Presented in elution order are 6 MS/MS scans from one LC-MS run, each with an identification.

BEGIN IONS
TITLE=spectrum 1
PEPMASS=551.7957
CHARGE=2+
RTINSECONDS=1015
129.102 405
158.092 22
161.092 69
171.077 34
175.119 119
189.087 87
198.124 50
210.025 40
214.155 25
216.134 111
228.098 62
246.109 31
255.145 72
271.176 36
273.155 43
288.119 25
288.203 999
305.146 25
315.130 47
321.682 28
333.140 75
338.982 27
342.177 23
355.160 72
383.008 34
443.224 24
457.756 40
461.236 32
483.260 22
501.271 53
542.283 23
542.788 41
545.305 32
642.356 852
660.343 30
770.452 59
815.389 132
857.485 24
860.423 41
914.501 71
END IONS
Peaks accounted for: 175.119 (y1 +R); 288.203 (y2 +I); 545.305 (y5 +AAD); 273.155 (y5²⁺); 642.356 (y6 +P); 321.682 (y6²⁺); 770.452 (y7 +K); 857.485 (y8 +S); 914.501 (y9 +G); 457.756 (y9²⁺); 501.271 (y10²⁺ +S); 189.087 (b2 +TS); 246.109 (b3 +G); 333.140 (b4 +S); 461.236 (b5 +K); 815.389 (b9); 158.092 (y1-NH3); 271.176 (y2-NH3); 171.077 (b2-H2O); 228.098 (b3-H2O); 315.130 (b4-H2O); 443.224 (b5-H2O); 161.092 (a2); 305.146 (a4); 542.788 (p-H2O²⁺); 198.124 (int SK-H2O); 216.134 (int SK); 355.160 (int PAAD)
Proposed peptides:
  TSGSKPAADIR (very strong)
Error: -0.9 ppm

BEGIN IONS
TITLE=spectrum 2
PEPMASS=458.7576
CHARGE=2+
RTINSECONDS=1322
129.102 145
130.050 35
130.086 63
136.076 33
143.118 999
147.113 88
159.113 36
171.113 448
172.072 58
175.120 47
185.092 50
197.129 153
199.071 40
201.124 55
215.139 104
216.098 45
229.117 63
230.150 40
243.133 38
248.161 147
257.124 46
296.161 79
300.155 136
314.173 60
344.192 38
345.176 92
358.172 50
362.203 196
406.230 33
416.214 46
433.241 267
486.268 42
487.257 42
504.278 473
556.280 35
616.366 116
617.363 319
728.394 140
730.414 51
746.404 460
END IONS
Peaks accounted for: 147.113 (y1 +K); 248.161 (y2 +T); 362.203 (y3 +N); 433.241 (y4 +A); 504.278 (y5 +A); 617.363 (y6 +L); 746.404 (y7 +E); 171.113 (b2 +AV); 300.155 (b3 +E); 129.102 (y1-H2O); 130.086 (y1-NH3); 230.150 (y2-H2O); 344.192 (y3-H2O); 345.176 (y3-NH3); 416.214 (y4-NH3); 486.268 (y5-H2O); 728.394 (y7-H2O); 143.118 (a2); 201.124 (int VE-CO); 215.139 (int EL-CO); 216.098 (int NT); 229.117 (int VE); 243.133 (int EL); 257.124 (int AAN); 296.161 (int ELA-H2O); 314.173 (int ELA); 358.172 (int AANT)
Proposed peptides:
  AVELAANTK (very strong)
Error: -2.1 ppm

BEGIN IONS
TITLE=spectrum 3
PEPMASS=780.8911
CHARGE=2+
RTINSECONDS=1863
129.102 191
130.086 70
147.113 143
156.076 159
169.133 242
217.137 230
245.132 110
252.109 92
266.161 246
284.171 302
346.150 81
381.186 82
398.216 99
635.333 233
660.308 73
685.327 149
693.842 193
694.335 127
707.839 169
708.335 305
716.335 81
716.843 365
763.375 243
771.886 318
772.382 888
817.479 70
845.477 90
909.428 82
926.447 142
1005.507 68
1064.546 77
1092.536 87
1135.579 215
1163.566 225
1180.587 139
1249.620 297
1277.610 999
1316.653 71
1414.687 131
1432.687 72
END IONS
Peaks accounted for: 147.113 (y1 +K); 284.171 (y2 +H); 398.216 (y3 +N); 926.447 (y8); 1316.653 (y11 +SFR); 245.132 (b2 +LM); 635.333 (b5 +SFR); 845.477 (b7 +PI); 1005.507 (b8 +C[Carbamidomethyl]); 1092.536 (b9 +S); 1163.566 (b10 +A); 1277.610 (b11 +N); 1414.687 (b12 +H); 707.839 (b12²⁺); 129.102 (y1-H2O); 130.086 (y1-NH3); 266.161 (y2-H2O); 381.186 (y3-NH3); 909.428 (y8-NH3); 1064.546 (y9-H2O); 217.137 (a2); 817.479 (a7); 1135.579 (a10); 1249.620 (a11); 771.886 (p-H2O²⁺); 772.382 (p-NH3²⁺); 252.109 (int NH)
Proposed peptides:
  LMSFRPIC[Carbamidomethyl]SANHK (very strong)
Error: -1.6 ppm

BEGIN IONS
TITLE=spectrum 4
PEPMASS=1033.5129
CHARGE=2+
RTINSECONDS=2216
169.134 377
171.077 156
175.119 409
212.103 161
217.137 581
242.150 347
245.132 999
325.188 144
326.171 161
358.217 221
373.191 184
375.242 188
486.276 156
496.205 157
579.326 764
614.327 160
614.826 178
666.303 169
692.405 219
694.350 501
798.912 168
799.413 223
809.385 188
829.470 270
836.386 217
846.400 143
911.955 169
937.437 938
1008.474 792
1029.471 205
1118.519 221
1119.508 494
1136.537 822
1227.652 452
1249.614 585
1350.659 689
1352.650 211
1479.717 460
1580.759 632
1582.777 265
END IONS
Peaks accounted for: 175.119 (y1 +R); 579.326 (y4 +FKE); 694.350 (y5 +D); 809.385 (y6 +D); 937.437 (y8 +GA); 1008.474 (y9 +A); 1136.537 (y10 +Q); 1249.614 (y11 +I); 1350.659 (y12 +T); 1479.717 (y13 +E); 1580.759 (y14 +T); 245.132 (b2 +LM); 358.217 (b3 +L); 486.276 (b4 +Q); 1118.519 (y10-H2O); 1119.508 (y10-NH3); 846.400 (y15-NH3²⁺); 799.413 (b7-H2O); 217.137 (a2); 242.150 (int LQ); 373.191 (int MLQ)
Proposed peptides:
  LMLQTETIQAGADDFKER (very strong)
Error: -1.8 ppm

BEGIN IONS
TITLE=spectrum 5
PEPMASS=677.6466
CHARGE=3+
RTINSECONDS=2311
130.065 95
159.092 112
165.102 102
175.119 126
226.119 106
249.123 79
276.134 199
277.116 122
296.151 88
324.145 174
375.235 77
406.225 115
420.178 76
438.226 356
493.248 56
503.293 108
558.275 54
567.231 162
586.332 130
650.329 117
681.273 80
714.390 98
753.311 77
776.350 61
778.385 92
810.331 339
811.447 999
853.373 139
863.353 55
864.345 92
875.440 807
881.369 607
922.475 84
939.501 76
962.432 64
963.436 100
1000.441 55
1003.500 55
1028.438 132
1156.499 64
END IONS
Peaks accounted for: 175.119 (y1 +R); 375.235 (y3 +SL); 503.293 (y4 +Q); 650.329 (y5 +M[Oxidation]); 778.385 (y6 +Q); 875.440 (y7 +P); 438.226 (y7²⁺); 1003.500 (y8 +Q); 324.145 (b2 +HW); 567.231 (b4 +NE); 753.311 (b5 +W); 810.331 (b6 +G); 881.369 (b7 +A); 1028.438 (b8 +F); 1156.499 (b9 +Q); 586.332 (y5-CH4SO); 714.390 (y6-CH4SO); 811.447 (y7-CH4SO); 406.225 (y7-CH4SO²⁺); 939.501 (y8-CH4SO); 493.248 (y8-H2O²⁺); 420.178 (b3-H2O); 863.353 (b7-H2O); 864.345 (b7-NH3); 296.151 (a2); 853.373 (a7); 1000.441 (a8); 226.119 (int QP); 276.134 (int FQ); 159.092 (imm. W)
Proposed peptides:
  HWNEWGAFQPQM[Oxidation]QSLR (very strong)
Error: -1.8 ppm

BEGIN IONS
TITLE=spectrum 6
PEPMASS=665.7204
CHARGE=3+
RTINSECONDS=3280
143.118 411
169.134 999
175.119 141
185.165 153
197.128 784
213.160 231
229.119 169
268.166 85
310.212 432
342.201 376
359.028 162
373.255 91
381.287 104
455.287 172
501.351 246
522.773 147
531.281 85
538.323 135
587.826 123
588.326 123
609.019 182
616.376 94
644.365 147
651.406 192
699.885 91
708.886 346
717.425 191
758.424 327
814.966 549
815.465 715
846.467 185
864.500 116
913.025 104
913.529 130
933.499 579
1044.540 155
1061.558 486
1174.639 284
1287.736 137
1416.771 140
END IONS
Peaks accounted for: 175.119 (y1 +R); 373.255 (y3 +VV); 501.351 (y4 +K); 616.376 (y5 +D); 717.425 (y6 +T); 846.467 (y7 +E); 933.499 (y8 +S); 1061.558 (y9 +Q); 531.281 (y9²⁺); 1174.639 (y10 +L); 587.826 (y10²⁺); 1287.736 (y11 +L); 644.365 (y11²⁺); 1416.771 (y12 +E); 708.886 (y12²⁺); 758.424 (y13²⁺ +V); 814.966 (y14²⁺ +L); 864.500 (y15²⁺ +V); 913.025 (y16²⁺ +P); 609.019 (y16³⁺); 268.166 (b3 +GLP); 1044.540 (y9-NH3); 522.773 (y9-NH3²⁺); 699.885 (y12-H2O²⁺); 143.118 (a2); 169.134 (int PV-CO); 185.165 (int VL-CO); 197.128 (int PV); 213.160 (int VL); 229.119 (int VE); 310.212 (int LPV); 342.201 (int LVE); 455.287 (int LVEL); 538.323 (int PVLVE); 651.406 (int PVLVEL); 588.326 (y10²⁺ iso1); 815.465 (y14²⁺ iso1); 913.529 (y16²⁺ iso1)
Proposed peptides:
  GLPVLVELLQSETDKVVR (very strong)
Error: -0.9 ppm

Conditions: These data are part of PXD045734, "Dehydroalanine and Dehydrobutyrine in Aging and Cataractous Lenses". Sample origin: Homo sapiens. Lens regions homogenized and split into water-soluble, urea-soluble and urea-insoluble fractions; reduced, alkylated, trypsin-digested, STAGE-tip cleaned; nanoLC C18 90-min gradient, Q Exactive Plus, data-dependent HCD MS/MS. Sample conditions: material: lens fiber cells; extract: urea-insoluble fraction. Proteins were proteolysed with trypsin. Fragmentation was done with HCD.